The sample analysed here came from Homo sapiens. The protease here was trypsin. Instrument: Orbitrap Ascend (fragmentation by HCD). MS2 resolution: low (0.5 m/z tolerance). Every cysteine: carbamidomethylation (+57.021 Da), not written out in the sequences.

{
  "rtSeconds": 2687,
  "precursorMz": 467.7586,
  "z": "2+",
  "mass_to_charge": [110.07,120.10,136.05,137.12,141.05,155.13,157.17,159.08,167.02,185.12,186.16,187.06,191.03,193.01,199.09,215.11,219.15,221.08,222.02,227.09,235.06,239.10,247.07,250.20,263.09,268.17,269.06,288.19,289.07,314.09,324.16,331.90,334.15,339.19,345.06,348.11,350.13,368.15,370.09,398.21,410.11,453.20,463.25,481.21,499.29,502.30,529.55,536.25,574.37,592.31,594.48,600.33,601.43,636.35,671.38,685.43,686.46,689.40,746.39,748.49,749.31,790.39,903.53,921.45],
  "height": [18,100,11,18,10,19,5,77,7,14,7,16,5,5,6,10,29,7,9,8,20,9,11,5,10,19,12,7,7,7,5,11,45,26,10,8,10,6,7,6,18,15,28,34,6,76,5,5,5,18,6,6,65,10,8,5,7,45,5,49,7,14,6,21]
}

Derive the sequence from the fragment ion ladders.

The uncharged mass of the precursor at m/z 467.7586 (2+) is 933.503 Da.

y ions: C-terminus first, starting mass water plus a proton (19.018):
y? 155.13: +136.11 = a gap of unknown composition
y? 268.17: +113.04 = L/I
y? 339.19: +71.02 = A
y? 502.30: +163.11 = Y
y? 601.43: +99.13 = V
y? 748.49: +147.06 = F
The last y ion falls 186.02 short of MH+, which corresponds to a gap (could be W, or A + D, or E + G, or S + V, in either order)

b ladder (N-terminus first), start = proton (1.007):
b? 187.06: +186.05 = a gap (could be W, or A + D, or E + G, or S + V, in either order)
b? 334.15: +147.09 = F

The steps fix [gap 186.05]FVYAL[gap 136.11], where a mass stands for residues that they leave open. L = Leu or Ile.

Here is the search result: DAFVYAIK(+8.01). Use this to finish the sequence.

Gap 186.05 -> DA (186.064)
Gap 136.11 -> K(+8.01) (136.109)
The whole peptide comes to 933.505 Da, against 933.503 measured.

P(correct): 99%
Assigned peaks:
  120.10 Imm-F
  136.05 Imm-Y
  137.12 y1-18
  155.13 y1
  159.08 a2
  187.06 b2
  250.20 y2-18
  268.17 y2
  334.15 b3
  339.19 y3
  502.30 y4
  601.43 y5
  748.49 y6
  749.31 y6 M+1